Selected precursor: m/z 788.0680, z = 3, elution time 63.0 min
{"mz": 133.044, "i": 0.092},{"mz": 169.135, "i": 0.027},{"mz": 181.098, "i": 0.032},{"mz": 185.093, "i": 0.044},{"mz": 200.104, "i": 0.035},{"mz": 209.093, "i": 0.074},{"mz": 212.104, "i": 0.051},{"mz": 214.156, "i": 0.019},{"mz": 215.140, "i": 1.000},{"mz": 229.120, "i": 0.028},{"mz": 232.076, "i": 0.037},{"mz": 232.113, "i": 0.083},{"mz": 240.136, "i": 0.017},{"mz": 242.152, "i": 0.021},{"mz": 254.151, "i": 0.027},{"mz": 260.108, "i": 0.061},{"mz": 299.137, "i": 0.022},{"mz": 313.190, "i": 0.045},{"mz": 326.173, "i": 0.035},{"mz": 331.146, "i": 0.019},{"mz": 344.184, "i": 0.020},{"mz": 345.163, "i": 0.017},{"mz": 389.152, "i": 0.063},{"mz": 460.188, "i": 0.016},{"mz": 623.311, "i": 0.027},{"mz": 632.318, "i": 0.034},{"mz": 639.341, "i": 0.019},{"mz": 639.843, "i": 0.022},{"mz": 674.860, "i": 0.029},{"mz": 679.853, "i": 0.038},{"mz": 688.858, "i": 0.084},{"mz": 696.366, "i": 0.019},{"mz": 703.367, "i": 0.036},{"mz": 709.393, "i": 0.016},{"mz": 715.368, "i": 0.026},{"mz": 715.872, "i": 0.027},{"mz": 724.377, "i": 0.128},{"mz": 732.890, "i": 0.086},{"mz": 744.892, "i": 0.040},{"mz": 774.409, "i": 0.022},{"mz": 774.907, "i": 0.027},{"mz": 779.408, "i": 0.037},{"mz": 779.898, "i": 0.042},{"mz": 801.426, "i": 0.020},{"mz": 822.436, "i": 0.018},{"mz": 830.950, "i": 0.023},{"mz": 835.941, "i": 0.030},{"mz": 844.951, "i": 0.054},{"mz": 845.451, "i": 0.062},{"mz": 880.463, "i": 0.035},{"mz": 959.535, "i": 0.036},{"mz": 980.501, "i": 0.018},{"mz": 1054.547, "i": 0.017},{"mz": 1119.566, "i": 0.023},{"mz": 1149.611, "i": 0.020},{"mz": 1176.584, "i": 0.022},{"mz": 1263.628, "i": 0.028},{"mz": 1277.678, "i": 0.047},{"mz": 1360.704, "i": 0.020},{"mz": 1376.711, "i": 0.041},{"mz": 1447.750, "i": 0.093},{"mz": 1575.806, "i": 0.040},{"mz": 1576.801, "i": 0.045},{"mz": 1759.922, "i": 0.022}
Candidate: SPNPSLLHLC[Carbamidomethyl]GSLAQLAC[Carbamidomethyl]VEPV 0.99
Mods: carbamidomethylation on C10 and carbamidomethylation on C18
Chemical formula: C102H168N28O32S2
Mass error: +0.0 ppm
Matched intensity: 80%
Cleavages seen: 14 of 21
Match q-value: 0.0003
Neutral mass: 2361.182 Da
Specificity: one end was not made by the enzyme
What each peak is: imm C(cam) = 133.044, b2 = 185.093, internal-AQ = 200.104, internal-PN = 212.104, internal-QL-28 = 214.156, y2 = 215.140, internal-VE = 229.120, internal-AC[Carbamidomethyl] = 232.076, internal-C[Carbamidomethyl]V-28 = 232.113, internal-QL = 242.152, internal-C[Carbamidomethyl]V = 260.108, b3 = 299.137, internal-LAQ = 313.190, y3-18 = 326.173, internal-LC[Carbamidomethyl]G = 331.146, y3 = 344.184, internal-LAC[Carbamidomethyl] = 345.163, internal-C[Carbamidomethyl]VE = 389.152, internal-AC[Carbamidomethyl]VE = 460.188, b12-18^2+ = 623.311, b12^2+ = 632.318, b13-18^2+ = 679.853, b13^2+ = 688.858, b7 = 709.393, b14-18^2+ = 715.368, b14-17^2+ = 715.872, b14^2+ = 724.377, b15-18^2+ = 779.408, b15-17^2+ = 779.898, b16-18^2+ = 835.941, b16^2+ = 844.951, b16^2+ 13C = 845.451, b17^2+ = 880.463, b9 = 959.535, b10 = 1119.566, b11 = 1176.584, b12 = 1263.628, b13 = 1376.711, b14 = 1447.750, b15 = 1575.806, b15 13C = 1576.801, b17 = 1759.922

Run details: Digested with trypsin. Tandem mass spectra were obtained on Orbitrap Exploris 480 by means of HCD fragmentation.